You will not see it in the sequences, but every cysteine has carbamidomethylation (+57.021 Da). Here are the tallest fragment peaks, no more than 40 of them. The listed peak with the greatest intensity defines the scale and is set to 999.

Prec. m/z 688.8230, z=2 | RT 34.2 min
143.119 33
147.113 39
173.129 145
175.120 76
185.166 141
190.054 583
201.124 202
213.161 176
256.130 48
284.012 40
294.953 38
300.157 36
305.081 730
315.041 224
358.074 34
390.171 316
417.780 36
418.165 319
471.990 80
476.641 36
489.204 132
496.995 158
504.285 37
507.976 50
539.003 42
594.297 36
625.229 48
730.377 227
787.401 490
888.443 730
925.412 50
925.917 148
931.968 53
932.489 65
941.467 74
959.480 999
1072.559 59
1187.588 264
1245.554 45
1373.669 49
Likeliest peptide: [Acetyl]-M[Oxidation]DIATGPESLER (confidence 99%)
Mods: acetylation on the N-terminus and oxidation on M1
Formula: C56H93N15O23S
Calculated monoisotopic mass: 1375.6289 Da
Organism: Homo sapiens
Stretches of unproven order: P7-E8, S9-E11
What each peak is:
  173.13 int SL-CO
  175.12 y1
  190.05 b1
  201.12 int SL
  256.13 int TGP
  300.16 int DIA
  305.08 b2
  390.17 a3
  418.17 b3
  489.20 b4
  504.29 y4
  594.30 y11^2
  730.38 y6
  787.40 y7
  888.44 y8
  941.47 y9-H2O
  959.48 y9
  1072.56 y10
  1187.59 y11

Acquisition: Sample species: Homo sapiens. For digestion, trypsin was used. Precursor fragmentation: HCD.